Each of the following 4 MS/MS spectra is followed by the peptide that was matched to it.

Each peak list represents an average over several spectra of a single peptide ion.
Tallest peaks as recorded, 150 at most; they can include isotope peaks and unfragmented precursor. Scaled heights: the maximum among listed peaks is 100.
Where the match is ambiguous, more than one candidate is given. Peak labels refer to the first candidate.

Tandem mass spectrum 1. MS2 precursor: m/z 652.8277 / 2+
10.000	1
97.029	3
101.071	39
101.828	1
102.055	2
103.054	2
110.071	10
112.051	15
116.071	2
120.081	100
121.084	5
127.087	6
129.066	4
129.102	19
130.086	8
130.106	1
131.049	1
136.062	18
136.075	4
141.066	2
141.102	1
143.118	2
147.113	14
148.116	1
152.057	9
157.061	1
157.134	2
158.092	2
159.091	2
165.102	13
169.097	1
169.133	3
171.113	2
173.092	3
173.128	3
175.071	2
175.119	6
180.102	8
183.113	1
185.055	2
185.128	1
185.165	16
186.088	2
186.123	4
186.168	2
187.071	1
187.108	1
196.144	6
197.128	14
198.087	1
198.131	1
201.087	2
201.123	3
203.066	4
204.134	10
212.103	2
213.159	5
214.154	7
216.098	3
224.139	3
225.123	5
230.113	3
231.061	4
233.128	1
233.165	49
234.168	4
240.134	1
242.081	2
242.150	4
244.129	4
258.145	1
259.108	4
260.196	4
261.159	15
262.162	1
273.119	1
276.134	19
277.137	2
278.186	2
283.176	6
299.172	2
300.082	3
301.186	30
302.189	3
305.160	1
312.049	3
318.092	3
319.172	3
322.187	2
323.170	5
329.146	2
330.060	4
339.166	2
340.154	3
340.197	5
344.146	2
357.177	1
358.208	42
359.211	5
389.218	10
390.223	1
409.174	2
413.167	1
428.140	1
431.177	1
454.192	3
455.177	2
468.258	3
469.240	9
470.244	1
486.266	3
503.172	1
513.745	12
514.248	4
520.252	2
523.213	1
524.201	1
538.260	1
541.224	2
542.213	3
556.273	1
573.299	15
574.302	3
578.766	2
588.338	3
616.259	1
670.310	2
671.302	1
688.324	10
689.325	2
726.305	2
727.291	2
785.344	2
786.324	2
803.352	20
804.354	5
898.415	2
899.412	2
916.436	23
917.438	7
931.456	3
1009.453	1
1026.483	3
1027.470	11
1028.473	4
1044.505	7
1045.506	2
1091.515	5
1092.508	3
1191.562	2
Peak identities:
101.071 → imm. Q
120.081 → imm. F
121.084 → imm. F M+1
129.102 → y1-H2O+
130.086 → y1-NH3+
130.106 → y1-H2O+ M+1
147.113 → y1+
148.116 → y1+ M+1
158.092 → int(QG-CO)
175.071 → int(DS-CO)
185.055 → int(DS-H2O)
186.088 → int(QG)
186.123 → y2-H2O+
187.108 → y2-NH3+
198.087 → int(SQ-H2O)
203.066 → int(DS)
204.134 → y2+
212.103 → int(GPG)
214.154 → int(QL-CO)
216.098 → int(SQ)
231.061 → int(DD)
233.165 → a2+
234.168 → a2+ M+1
242.150 → int(QL)
261.159 → b2+
262.162 → b2+ M+1
273.119 → int(SQG)
276.134 → int(FQ)
277.137 → int(FQ) M+1
283.176 → y3-H2O+
300.082 → int(DDS-H2O)
301.186 → y3+
302.189 → y3+ M+1
318.092 → int(DDS)
340.197 → y4-H2O+
344.146 → int(LDD)
357.177 → int(QLD)
358.208 → y4+
359.211 → y4+ M+1
389.218 → b3+
390.223 → b3+ M+1
431.177 → int(LDDS)
469.240 → y5-NH3+
470.244 → y5-NH3+ M+1
486.266 → y5+
513.745 → y10-H2O++
514.248 → y10-H2O++ M+1
556.273 → y6-NH3+
573.299 → y6+
574.302 → y6+ M+1
670.310 → y7-H2O+
671.302 → y7-NH3+
688.324 → y7+
689.325 → y7+ M+1
785.344 → y8-H2O+
786.324 → y8-NH3+
803.352 → y8+
804.354 → y8+ M+1
916.436 → y9+
917.438 → y9+ M+1
1026.483 → y10-H2O+
1027.470 → y10-NH3+
1028.473 → y10-NH3+ M+1
1191.562 → y11+
Top candidate: IFQLDDSQGPGK
Confidence in the match: 99%
Next best: none
Modified residues: none
Matched intensity: 67%
Bonds covered: 11 of 11

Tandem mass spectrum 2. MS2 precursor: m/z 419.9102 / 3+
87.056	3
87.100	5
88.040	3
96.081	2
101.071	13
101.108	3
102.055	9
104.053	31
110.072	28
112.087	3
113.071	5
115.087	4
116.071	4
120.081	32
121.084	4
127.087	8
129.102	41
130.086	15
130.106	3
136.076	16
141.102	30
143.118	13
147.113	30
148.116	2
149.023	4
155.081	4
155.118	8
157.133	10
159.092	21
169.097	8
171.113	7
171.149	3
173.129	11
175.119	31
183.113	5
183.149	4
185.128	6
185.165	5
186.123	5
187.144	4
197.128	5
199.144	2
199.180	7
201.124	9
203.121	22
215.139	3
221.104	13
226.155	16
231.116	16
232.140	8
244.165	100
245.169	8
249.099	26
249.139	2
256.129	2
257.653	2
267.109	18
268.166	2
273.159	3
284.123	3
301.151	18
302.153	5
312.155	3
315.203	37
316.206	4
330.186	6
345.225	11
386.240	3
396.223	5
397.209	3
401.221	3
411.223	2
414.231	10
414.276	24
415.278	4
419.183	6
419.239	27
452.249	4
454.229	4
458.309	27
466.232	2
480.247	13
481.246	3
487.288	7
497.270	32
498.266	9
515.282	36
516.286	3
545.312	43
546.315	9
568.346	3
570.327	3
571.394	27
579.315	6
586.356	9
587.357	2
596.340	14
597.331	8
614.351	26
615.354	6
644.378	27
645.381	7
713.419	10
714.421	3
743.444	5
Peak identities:
87.056 → imm. N
88.040 → imm. D
101.071 → imm. Q
101.108 → a1+
129.102 → y1-H2O+
130.086 → y1-NH3+
130.106 → y1-H2O+ M+1
147.113 → y1+
148.116 → y1+ M+1
169.097 → b2-NH3+
186.123 → b2+
201.124 → y2-NH3+
249.139 → b5-H2O++
273.159 → a3+
284.123 → b3-NH3+
301.151 → b3+
302.153 → b3+ M+1
414.231 → precursor-NH3+++
487.288 → a5+
497.270 → b5-H2O+
498.266 → b5-H2O+ M+1
515.282 → b5+
516.286 → b5+ M+1
586.356 → a6+
587.357 → a6+ M+1
596.340 → b6-H2O+
614.351 → b6+
615.354 → b6+ M+1
644.378 → y6+
645.381 → y6+ M+1
743.444 → y7+
Top candidate: KGDTLVQANLAK
Confidence in the match: 85%
Next best: none of these (confidence 15%)
Modified residues: none
Matched intensity: 29%
Bonds covered: 5 of 11
Species: Escherichia coli

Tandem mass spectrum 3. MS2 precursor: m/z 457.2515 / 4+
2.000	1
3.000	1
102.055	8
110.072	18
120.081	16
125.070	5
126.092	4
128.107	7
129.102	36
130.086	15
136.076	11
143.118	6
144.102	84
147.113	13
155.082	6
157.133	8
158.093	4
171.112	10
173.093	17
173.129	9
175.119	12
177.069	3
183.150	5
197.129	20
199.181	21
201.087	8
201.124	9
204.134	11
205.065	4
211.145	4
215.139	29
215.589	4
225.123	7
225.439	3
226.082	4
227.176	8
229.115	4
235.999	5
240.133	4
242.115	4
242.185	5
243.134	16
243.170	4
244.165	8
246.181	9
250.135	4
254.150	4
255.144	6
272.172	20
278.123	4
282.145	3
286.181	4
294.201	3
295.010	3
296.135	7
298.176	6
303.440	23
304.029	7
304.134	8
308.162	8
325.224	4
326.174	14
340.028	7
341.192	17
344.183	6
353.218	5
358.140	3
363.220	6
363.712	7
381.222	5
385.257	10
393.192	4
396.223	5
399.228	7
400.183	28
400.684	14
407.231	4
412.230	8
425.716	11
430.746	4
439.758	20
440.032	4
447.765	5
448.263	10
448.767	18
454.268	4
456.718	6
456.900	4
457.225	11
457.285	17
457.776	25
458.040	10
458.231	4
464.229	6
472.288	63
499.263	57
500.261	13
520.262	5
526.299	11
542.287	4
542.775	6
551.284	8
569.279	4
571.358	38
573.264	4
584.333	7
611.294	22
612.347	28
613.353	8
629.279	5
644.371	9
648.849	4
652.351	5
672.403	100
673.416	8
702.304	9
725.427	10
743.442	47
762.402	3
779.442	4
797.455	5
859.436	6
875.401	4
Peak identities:
102.055 → imm. E
110.072 → imm. H
129.102 → y1-H2O+
130.086 → y1-NH3+
147.113 → y1+
199.181 → a2+
204.134 → y2+
227.176 → b2+
250.135 → y5++
278.123 → int(SAH-H2O)
296.135 → int(SAH)
341.192 → y3+
358.140 → int(DQN)
363.220 → y7++
363.712 → b6-H2O++
412.230 → y4+
499.263 → y5+
500.261 → y5+ M+1
542.775 → b9-NH3++
551.284 → b9++
612.347 → y6+
613.353 → y6+ M+1
725.427 → y7+
Top candidate: ILKM(ox)LEDQNLISAHGK
Confidence in the match: 99%
Next best: none
Modified residues: oxidation on M4
Matched intensity: 22%
Bonds covered: 8 of 15
Species: Escherichia coli

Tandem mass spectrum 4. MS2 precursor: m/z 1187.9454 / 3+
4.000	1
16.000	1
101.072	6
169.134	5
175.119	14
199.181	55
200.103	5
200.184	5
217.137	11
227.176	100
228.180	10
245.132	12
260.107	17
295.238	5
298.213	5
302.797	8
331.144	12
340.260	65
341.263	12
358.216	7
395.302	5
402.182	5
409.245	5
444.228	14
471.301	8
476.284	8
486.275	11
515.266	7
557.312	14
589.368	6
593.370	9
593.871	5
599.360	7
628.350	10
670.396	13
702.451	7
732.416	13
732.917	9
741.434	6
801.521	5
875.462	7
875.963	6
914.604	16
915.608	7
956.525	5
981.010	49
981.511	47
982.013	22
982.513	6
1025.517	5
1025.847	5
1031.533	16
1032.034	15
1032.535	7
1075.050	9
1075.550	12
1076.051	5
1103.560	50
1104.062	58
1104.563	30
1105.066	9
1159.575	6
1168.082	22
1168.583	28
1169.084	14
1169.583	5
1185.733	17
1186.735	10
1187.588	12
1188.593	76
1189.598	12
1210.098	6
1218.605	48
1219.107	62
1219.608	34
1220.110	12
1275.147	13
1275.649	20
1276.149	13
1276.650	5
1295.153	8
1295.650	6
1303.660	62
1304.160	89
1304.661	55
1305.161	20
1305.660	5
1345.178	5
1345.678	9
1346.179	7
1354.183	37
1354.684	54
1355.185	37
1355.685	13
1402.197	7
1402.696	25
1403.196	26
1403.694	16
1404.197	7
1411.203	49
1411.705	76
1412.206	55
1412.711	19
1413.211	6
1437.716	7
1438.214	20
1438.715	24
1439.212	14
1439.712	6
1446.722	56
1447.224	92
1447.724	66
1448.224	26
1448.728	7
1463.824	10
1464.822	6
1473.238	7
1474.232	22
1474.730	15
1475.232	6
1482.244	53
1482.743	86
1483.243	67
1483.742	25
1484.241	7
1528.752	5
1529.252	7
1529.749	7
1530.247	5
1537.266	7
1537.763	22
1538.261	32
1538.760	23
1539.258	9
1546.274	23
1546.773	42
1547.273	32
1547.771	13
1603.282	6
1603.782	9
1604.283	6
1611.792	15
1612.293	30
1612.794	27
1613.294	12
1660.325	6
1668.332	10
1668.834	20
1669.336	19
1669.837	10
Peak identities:
101.072 → imm. Q
175.119 → y1+
199.181 → a2+
200.103 → int(QA)
200.184 → a2+ M+1
217.137 → int(LM-CO)
227.176 → b2+
228.180 → b2+ M+1
245.132 → int(LM)
260.107 → int(MQ)
331.144 → int(MQA)
340.260 → b3+
341.263 → b3+ M+1
358.216 → int(ILM)
402.182 → int(MQAA)
444.228 → int(LMQA)
471.301 → b4+
476.284 → y4+
486.275 → int(ILMQ)
589.368 → y5+
593.370 → y10++
593.871 → y10++ M+1
599.360 → b5+
670.396 → b6+
702.451 → y6+
732.416 → y12++
732.917 → y12++ M+1
741.434 → b7+
801.521 → y7+
875.462 → y15++
875.963 → y15++ M+1
914.604 → y8+
915.608 → y8+ M+1
956.525 → b9+
981.010 → y17++
981.511 → y17++ M+1
982.013 → y17++ M+2
982.513 → y17++ M+3
1031.533 → y18++
1032.034 → y18++ M+1
1032.535 → y18++ M+2
1075.050 → y19++
1075.550 → y19++ M+1
1076.051 → y19++ M+2
1103.560 → y20++
1104.062 → y20++ M+1
1104.563 → y20++ M+2
1105.066 → y20++ M+3
1159.575 → y21-NH3++
1168.082 → y21++
1168.583 → y21++ M+1
1169.084 → y21++ M+2
1169.583 → y21++ M+3
1185.733 → y10+
1186.735 → y10+ M+1
1210.098 → y22-NH3++
1218.605 → y22++
1219.107 → y22++ M+1
1219.608 → y22++ M+2
1220.110 → y22++ M+3
1275.147 → y23++
1275.649 → y23++ M+1
1276.149 → y23++ M+2
1276.650 → y23++ M+3
1295.153 → y24-NH3++
1295.650 → y24-NH3++ M+1
1303.660 → y24++
1304.160 → y24++ M+1
1304.661 → y24++ M+2
1305.161 → y24++ M+3
1345.178 → y25-H2O++
1345.678 → y25-NH3++
1346.179 → y25-NH3++ M+1
1354.183 → y25++
1354.684 → y25++ M+1
1355.185 → y25++ M+2
1355.685 → y25++ M+3
1402.197 → y26-H2O++
1402.696 → y26-NH3++
1403.196 → y26-NH3++ M+1
1403.694 → y26-NH3++ M+2
1404.197 → y26-NH3++ M+3
1411.203 → y26++
1411.705 → y26++ M+1
1412.206 → y26++ M+2
1412.711 → y26++ M+3
1437.716 → y27-H2O++
1438.214 → y27-NH3++
1438.715 → y27-NH3++ M+1
1439.212 → y27-NH3++ M+2
1439.712 → y27-NH3++ M+3
1446.722 → y27++
1447.224 → y27++ M+1
1447.724 → y27++ M+2
1448.224 → y27++ M+3
1463.824 → y12+
1464.822 → y12+ M+1
1473.238 → y28-H2O++
1482.244 → y28++
1482.743 → y28++ M+1
1483.243 → y28++ M+2
1483.742 → y28++ M+3
1537.266 → y29-H2O++
1537.763 → y29-NH3++
1538.261 → y29-NH3++ M+1
1538.760 → y29-NH3++ M+2
1539.258 → y29-NH3++ M+3
1546.274 → y29++
1546.773 → y29++ M+1
1547.273 → y29++ M+2
1547.771 → y29++ M+3
1603.282 → y30-NH3++
1603.782 → y30-NH3++ M+1
1604.283 → y30-NH3++ M+2
1611.792 → y30++
1612.293 → y30++ M+1
1612.794 → y30++ M+2
1613.294 → y30++ M+3
1668.332 → y31++
1668.834 → y31++ M+1
1669.336 → y31++ M+2
1669.837 → y31++ M+3
Top candidate: IILMQAANTGLTEGSTPNGNDYDRDIVIISTLR
Confidence in the match: 99%
Next best: none
Modified residues: none
Matched intensity: 91%
Bonds covered: 24 of 32

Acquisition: Taxon: Escherichia coli. Note that fragmentation was by HCD.